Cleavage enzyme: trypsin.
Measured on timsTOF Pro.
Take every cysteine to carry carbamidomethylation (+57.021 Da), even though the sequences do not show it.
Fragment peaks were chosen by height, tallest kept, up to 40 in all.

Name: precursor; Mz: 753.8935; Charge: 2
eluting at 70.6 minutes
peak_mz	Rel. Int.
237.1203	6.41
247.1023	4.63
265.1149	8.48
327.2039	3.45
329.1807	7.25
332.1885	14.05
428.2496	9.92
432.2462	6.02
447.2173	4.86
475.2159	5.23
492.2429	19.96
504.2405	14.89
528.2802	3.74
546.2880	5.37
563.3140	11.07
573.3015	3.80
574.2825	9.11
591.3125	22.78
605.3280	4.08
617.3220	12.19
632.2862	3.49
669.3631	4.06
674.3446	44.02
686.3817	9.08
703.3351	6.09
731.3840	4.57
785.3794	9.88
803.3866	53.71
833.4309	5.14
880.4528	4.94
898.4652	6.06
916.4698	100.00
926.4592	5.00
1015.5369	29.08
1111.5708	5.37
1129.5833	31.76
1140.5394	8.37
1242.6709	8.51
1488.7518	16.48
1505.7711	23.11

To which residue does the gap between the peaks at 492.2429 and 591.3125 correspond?
Subtraction gives 99.0696, which matches the residue mass of valine (V) (99.0684).

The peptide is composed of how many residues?
A total of 14 residues.

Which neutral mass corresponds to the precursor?
That works out to 1505.772 Da: (m/z − 1.00728) × 2.

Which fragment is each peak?
237.12  a2+
265.11  b2+
327.20  internal-LNV
329.18  internal-TLN
332.19  y3+
428.25  internal-TLNV
447.22  y4+
475.22  b4-NH3+
492.24  b4+
504.24  y5+
563.31  a5+
573.30  b5-H2O+
574.28  b5-NH3+
591.31  b5+
617.32  y6+
674.34  y7+
686.38  b6-H2O+
785.38  y8-H2O+
803.39  y8+
833.43  b7+
898.47  y9-H2O+
916.47  y9+
1015.54  y10+
1111.57  y11-H2O+
1129.58  y11+
1242.67  y12+

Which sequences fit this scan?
{"YTLNVLEGLGDGQK": 0.99}